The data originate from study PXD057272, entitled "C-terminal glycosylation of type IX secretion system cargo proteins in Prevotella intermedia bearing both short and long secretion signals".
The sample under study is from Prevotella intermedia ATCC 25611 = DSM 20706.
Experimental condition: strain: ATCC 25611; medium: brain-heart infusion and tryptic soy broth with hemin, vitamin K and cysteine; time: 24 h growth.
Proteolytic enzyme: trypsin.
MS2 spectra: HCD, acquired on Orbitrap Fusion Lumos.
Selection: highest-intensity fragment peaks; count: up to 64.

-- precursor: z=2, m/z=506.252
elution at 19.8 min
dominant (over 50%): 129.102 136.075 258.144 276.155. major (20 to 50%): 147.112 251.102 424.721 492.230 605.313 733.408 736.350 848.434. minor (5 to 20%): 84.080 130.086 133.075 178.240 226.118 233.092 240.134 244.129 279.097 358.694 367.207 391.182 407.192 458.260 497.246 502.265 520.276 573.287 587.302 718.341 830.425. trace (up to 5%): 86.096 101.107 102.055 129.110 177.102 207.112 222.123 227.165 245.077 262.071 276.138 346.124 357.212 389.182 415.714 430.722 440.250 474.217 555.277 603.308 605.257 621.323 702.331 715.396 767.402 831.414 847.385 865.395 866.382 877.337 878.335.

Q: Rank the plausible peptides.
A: YDKLTDEK (99%)

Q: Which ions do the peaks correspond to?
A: imm K-NH3 84.080; imm L/I 86.096; imm K 101.107; imm E 102.055; y1-H2O 129.102; y1-NH3 130.086; imm Y 136.075; y1 147.112; int DK 244.129; int DE 245.077; a2 251.102; y2-H2O 258.144; y2 276.155; b2 279.097; int TDE 346.124; int DKL 357.212; y6-NH3^2 358.694; y6^2 367.207; b3-H2O 389.182; y3 391.182; b3 407.192; y7-H2O^2 415.714; y7^2 424.721; int DKLT 458.260; y4-H2O 474.217; y4 492.230; prec-H2O^2 497.246; b4-H2O 502.265; b4 520.276; y5-H2O 587.302; b5-H2O 603.308; y5 605.313; b5 621.323; y6-H2O 715.396; b6-H2O 718.341; y6 733.408; b6 736.350; y7-H2O 830.425; y7-NH3 831.414; b7-H2O 847.385; y7 848.434; b7 865.395

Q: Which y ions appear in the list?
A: y1, y2, y3, y4, y5, y6 and y7.

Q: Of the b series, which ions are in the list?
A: b2, b3, b4, b5, b6 and b7.

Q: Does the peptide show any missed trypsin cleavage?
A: Missed after K3; count 1.

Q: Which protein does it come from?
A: Cytochrome C biogenesis protein (CTM58_09490, A0A2M8TWF1), residues 246 to 253; number of other genes with the same peptide: 12.